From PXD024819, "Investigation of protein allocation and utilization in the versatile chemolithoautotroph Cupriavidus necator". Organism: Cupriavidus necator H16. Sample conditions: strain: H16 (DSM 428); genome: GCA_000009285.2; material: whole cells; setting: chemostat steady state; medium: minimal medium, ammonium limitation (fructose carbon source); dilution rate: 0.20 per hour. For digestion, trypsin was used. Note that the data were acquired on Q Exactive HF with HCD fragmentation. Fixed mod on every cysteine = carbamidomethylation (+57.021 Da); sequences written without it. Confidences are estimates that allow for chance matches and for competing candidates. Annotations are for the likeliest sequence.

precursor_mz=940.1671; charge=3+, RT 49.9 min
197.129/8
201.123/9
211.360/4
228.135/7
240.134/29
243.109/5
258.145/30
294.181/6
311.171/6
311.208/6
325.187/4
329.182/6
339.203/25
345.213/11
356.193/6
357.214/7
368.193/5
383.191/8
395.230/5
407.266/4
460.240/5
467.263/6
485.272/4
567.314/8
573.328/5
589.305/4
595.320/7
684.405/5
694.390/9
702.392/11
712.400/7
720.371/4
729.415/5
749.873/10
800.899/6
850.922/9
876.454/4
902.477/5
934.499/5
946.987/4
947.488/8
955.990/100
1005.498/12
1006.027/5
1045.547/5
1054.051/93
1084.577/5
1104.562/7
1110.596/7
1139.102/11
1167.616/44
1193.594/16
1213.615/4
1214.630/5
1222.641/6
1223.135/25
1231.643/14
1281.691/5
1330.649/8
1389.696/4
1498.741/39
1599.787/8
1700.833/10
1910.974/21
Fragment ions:
y5: 589.305
y6 +I: 702.392
y11: 1193.594
y12 +H: 1330.649
y14 +PA: 1498.741
y14++: 749.873
y15 +T: 1599.787
y16 +T: 1700.833
y16++: 850.922
y18 +PI: 1910.974
y18++: 955.990
y20++ +PV: 1054.051
y21++ +L: 1110.596
y22++ +G: 1139.102
y23++ +G: 1167.616
y24++ +Q: 1231.643
b3 +GVT: 258.145
b4 +V: 357.214
b5 +Q: 485.272
b8 +GGL: 712.400
y18-H2O++: 946.987
y24-H2O++: 1222.641
y24-NH3++: 1223.135
b3-H2O: 240.134
b4-H2O: 339.203
b5-H2O: 467.263
b8-H2O: 694.390
a8: 684.405
precursor-NH3+++: 934.499
internal PV: 197.129
internal VT: 201.123
internal VQ: 228.135
internal QGG: 243.109
internal PVP: 294.181
internal TVQ-H2O: 311.171
internal GGLP: 325.187
internal TVQ: 329.182
internal QGGL: 356.193
internal LPVP: 407.266
y18-H2O++ 13C: 947.488
Potential peptides:
- GVTVQGGLPVPITTPAHGTAFDITQQGR 0.99
Formula: C124H200N36O39; Error: +0.8 ppm; Explained intensity: 82%; Bonds covered: 14 of 27; Order not fixed by the main ion series: G1-T3, P9-V10, P11-I12, P15-A16, G18-D22, T24-R28